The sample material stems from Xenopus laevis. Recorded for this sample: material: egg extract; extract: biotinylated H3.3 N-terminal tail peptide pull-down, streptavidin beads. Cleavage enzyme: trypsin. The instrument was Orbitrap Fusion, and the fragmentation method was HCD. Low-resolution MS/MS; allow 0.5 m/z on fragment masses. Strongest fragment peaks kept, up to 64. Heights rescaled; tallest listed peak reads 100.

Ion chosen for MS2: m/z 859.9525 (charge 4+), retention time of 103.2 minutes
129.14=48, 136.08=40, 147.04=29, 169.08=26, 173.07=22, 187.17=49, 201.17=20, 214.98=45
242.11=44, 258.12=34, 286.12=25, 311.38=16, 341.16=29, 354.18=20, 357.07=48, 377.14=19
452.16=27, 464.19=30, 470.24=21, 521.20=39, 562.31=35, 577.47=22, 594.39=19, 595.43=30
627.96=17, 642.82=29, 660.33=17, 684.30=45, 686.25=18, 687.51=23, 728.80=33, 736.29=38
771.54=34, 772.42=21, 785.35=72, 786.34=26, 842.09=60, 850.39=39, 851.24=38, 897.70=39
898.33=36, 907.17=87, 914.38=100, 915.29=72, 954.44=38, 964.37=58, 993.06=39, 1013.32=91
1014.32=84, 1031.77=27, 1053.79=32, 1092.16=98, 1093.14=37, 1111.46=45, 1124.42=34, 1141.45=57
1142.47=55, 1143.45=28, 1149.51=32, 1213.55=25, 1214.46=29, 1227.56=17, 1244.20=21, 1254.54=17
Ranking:
* TLAAIKEQSGDVKEAASILQELQVETYGSMVK [secure, 99%]
Modified residues: none
Elemental formula: C149H250N38O52S
Explained intensity: 48%
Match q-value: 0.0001
Precursor neutral mass: 3435.781 Da
Peak assignments:
129.14=48 "?", 136.08=40 "imm Y", 147.04=29 "y1", 169.08=26 "?", 173.07=22 "?", 187.17=49 "?", 201.17=20 "?", 214.98=45 "b2"
242.11=44 "?", 258.12=34 "a3", 286.12=25 "b3", 311.38=16 "?", 341.16=29 "?", 354.18=20 "?", 357.07=48 "b4", 377.14=19 "y3"
452.16=27 "b5-H2O", 464.19=30 "y4", 470.24=21 "b5", 521.20=39 "y5", 562.31=35 "?", 577.47=22 "?", 594.39=19 "?", 595.43=30 "?"
627.96=17 "y11++", 642.82=29 "b19+++", 660.33=17 "?", 684.30=45 "y6", 686.25=18 "?", 687.51=23 "?", 728.80=33 "?", 736.29=38 "?"
771.54=34 "b15++", 772.42=21 "?", 785.35=72 "y7", 786.34=26 "y7 13C", 842.09=60 "?", 850.39=39 "b17++", 851.24=38 "?", 897.70=39 "?"
898.33=36 "?", 907.17=87 "b18++", 914.38=100 "y8", 915.29=72 "y8 13C", 954.44=38 "?", 964.37=58 "?", 993.06=39 "?", 1013.32=91 "y9"
1014.32=84 "?", 1031.77=27 "?", 1053.79=32 "?", 1092.16=98 "b21++", 1093.14=37 "?", 1111.46=45 "?", 1124.42=34 "?", 1141.45=57 "y10"
1142.47=55 "?", 1143.45=28 "?", 1149.51=32 "?", 1213.55=25 "b12", 1214.46=29 "?", 1227.56=17 "?", 1244.20=21 "?", 1254.54=17 "y11"